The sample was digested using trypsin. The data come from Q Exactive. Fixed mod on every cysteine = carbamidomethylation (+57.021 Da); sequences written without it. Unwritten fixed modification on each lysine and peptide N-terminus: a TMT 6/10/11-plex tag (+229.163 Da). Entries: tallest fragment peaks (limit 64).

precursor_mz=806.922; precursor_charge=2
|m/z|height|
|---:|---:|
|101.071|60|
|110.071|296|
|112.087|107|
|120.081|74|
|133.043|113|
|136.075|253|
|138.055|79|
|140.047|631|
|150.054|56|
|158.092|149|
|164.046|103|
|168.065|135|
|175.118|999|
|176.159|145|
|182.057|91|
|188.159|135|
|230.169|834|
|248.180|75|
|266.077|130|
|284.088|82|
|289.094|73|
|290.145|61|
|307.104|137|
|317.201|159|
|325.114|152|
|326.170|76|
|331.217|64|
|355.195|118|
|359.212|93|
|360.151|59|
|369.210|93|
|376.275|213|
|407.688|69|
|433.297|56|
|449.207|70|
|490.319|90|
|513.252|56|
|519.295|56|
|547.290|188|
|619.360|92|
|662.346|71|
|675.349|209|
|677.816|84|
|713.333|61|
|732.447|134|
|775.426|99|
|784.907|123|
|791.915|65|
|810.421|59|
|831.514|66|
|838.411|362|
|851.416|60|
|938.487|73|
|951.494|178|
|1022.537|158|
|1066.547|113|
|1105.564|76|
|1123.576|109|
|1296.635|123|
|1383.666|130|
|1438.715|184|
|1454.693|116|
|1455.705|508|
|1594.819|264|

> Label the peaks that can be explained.
175.118  y1+
290.145  y2+
662.346  y6+
775.426  y7+
938.487  y8+
1066.547  y9+
1296.635  y11+
317.201  b1+
547.290  b3+
675.349  b4+
838.411  b5+
951.494  b6+
1022.537  b7+
1123.576  b8+
1438.715  b11+
158.092  y1-NH3+
360.151  y3-NH3+
1105.564  b8-H2O+
519.295  a3+
810.421  a5+
101.071  Q immonium
112.087  R-NH3 immonium
136.075  Y immonium
230.169  whole tag

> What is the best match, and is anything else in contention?
STEQYLATLSDR (almost certain)

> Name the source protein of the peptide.
Endothelin-converting enzyme 1 (NEMVEDRAFT_v1g102981, A7S3J6), residues 630 to 641.